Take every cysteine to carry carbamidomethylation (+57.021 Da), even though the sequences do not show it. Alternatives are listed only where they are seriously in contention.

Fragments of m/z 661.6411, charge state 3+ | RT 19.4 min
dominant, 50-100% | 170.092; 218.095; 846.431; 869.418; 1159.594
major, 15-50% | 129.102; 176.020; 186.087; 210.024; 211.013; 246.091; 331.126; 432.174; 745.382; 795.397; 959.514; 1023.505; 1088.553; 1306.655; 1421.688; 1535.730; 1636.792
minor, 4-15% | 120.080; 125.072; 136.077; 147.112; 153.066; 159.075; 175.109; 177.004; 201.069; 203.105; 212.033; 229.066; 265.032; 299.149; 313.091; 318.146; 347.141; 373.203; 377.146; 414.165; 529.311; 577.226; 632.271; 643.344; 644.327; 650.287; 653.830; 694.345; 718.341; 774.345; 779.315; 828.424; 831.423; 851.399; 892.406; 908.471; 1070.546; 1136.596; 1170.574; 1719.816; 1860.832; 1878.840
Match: NMTTNDFAEITTDRPEK
Confidence: 99%
Calculated mass: 1981.9051 Da
Error: -1.8 ppm
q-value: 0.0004
Precursor neutral mass: 1981.901 Da
Order not shown by the fragments: N1-M2, P15-E16
Matched peaks:
Imm-F: 120.080
y1-H2O: 129.102
y1: 147.112
a2: 218.095
b2-NH3: 229.066
b2: 246.091
internal-TND: 331.126
b3: 347.141
y3: 373.203
internal-NDF: 377.146
internal-TTND: 432.174
y4: 529.311
y5: 644.327
y11^2+: 653.830
y6: 745.382
y7-H2O: 828.424
y7: 846.431
y15^2+: 869.418
y8: 959.514
y9-H2O: 1070.546
y9: 1088.553
y10: 1159.594
y11: 1306.655
y12: 1421.688
y13: 1535.730
y14: 1636.792
y15-H2O: 1719.816

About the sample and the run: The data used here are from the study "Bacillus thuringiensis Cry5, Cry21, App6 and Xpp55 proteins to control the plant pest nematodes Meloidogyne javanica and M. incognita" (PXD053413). The material is from Bacillus thuringiensis. The study tested the toxicity of Bacillus thuringiensis crystal proteins (Cry5, Cry21, App6, Xpp55) against the root-knot nematodes Meloidogyne javanica and M. incognita, in vitro and in planta with wild Bt strains. A single proteomic run was acquired, probably to identify the crystal proteins of a Bt strain. The digestion used trypsin. Measurements were performed with TripleTOF 6600 as the instrument.